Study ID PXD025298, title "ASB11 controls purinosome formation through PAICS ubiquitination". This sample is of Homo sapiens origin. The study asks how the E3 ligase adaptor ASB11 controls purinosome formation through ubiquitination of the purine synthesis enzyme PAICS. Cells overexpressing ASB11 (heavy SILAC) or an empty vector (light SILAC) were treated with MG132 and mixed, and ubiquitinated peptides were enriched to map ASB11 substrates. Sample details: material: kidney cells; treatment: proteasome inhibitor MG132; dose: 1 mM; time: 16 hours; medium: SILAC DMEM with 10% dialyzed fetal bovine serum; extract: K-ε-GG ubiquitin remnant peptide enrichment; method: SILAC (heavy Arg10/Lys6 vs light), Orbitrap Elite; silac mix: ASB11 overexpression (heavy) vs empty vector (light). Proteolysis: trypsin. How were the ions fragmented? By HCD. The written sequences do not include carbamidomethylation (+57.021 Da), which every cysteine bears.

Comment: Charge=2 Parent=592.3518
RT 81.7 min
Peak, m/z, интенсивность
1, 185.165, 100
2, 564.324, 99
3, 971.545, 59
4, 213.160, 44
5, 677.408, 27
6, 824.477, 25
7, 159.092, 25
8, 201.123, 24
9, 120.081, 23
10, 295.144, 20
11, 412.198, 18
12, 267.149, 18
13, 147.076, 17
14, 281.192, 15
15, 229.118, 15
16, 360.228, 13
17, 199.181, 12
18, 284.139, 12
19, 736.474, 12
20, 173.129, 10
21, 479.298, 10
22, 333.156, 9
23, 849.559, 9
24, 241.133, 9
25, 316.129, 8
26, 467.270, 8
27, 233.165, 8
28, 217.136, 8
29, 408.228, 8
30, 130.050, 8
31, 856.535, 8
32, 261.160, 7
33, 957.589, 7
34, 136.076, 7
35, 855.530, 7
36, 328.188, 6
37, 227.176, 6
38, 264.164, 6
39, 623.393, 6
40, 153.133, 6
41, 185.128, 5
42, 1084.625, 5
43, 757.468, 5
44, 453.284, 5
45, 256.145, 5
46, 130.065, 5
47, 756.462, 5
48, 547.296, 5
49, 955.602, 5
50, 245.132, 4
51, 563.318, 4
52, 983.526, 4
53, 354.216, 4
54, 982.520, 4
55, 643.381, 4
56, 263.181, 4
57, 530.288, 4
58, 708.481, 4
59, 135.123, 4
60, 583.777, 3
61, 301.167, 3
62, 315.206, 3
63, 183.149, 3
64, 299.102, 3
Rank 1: VIFFLPWQK[Label:13C(6)]
How sure: firm
Modified residues: a heavy SILAC label on K9 | Theoretical neutral mass: 1182.6897 Da | Matched intensity: 67% | Cleavages seen: 8 of 8 | Taxon: Homo sapiens
Peak labels:
imm. F 120.081
y1-H2O 135.123
y1 153.133
imm. W 159.092
a2 185.165
b2 213.160
internal-IF-CO 233.165
internal-PW-CO 256.145
internal-IF 261.160
y2-H2O 263.181
y2-NH3 264.164
internal-FF-CO 267.149
y2 281.192
internal-PW 284.139
internal-FF 295.144
b3 360.228
internal-IFF 408.228
internal-PWQ 412.198
y3 467.270
y4-NH3 547.296
y4 564.324
y5 677.408
y6 824.477
y7 971.545
y8 1084.625